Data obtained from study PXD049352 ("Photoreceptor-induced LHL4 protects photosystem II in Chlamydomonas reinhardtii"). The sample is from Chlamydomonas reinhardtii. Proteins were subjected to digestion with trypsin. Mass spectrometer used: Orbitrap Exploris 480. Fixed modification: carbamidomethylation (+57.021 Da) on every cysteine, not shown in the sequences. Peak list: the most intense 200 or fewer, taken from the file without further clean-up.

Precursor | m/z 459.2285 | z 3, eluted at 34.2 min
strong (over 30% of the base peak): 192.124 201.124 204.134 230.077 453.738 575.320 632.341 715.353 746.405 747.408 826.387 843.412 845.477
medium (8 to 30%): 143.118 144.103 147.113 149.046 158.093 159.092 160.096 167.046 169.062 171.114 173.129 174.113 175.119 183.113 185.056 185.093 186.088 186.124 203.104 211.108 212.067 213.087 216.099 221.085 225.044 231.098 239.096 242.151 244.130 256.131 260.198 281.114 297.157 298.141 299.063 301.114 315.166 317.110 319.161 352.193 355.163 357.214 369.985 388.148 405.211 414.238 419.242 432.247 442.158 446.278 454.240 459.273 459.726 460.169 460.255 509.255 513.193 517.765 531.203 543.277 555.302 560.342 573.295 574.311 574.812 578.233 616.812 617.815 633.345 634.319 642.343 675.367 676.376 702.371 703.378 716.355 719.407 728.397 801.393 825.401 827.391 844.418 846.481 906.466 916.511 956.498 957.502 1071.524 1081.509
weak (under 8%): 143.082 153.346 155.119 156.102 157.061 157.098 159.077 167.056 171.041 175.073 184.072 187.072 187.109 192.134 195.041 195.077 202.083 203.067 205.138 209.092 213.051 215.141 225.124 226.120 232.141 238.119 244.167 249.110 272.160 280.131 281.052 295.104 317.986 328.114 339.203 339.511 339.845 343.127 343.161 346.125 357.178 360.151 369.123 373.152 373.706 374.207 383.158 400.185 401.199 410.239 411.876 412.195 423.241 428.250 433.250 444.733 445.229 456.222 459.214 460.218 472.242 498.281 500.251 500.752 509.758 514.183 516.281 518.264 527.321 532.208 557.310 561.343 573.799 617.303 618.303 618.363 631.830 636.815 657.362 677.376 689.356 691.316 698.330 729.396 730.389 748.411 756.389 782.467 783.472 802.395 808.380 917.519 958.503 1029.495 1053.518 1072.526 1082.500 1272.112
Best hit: [Acetyl]-TSDNAVADKIDGK
ID confidence: moderate
Alternative assignments: nothing close
Observed mass: 1374.664 Da
Peak assignments: 147.113 [y1+] | 186.124 [y2-H2O+] | 187.109 [y2-NH3+] | 203.104 [a2+] | 204.134 [y2+] | 205.138 [y2+ isotope] | 213.087 [b2-H2O+] | 231.098 [b2+] | 242.151 [internal AVA] | 272.160 [y5-NH3++] | 301.114 [internal DNA] | 315.166 [internal ADK] | 317.110 [internal SDN] | 319.161 [y3+] | 328.114 [b3-H2O+] | 346.125 [b3+] | 357.178 [internal AVAD] | 357.214 [internal DKI] | 373.706 [y7++] | 374.207 [y7++ isotope] | 388.148 [internal SDNA] | 400.185 [internal DNAV] | 414.238 [y4-H2O+] | 423.241 [y8++] | 428.250 [internal ADKI] | 432.247 [y4+] | 433.250 [y4+ isotope] | 442.158 [b4-H2O+] | 472.242 [internal DKID] | 513.193 [b5-H2O+] | 514.183 [b5-NH3+] | 531.203 [b5+] | 532.208 [b5+ isotope] | 560.342 [y5+] | 561.343 [y5+ isotope] | 573.295 [y11++] | 573.799 [y11++ isotope] | 616.812 [y12++] | 657.362 [y6-H2O+] | 675.367 [y6+] | 676.376 [y6+ isotope] | 677.376 [y6+ 2nd isotope] | 728.397 [y7-H2O+] | 729.396 [y7-H2O+ isotope] | 746.405 [y7+] | 747.408 [y7+ isotope] | 748.411 [y7+ 2nd isotope] | 845.477 [y8+] | 846.481 [y8+ isotope] | 916.511 [y9+] | 917.519 [y9+ isotope]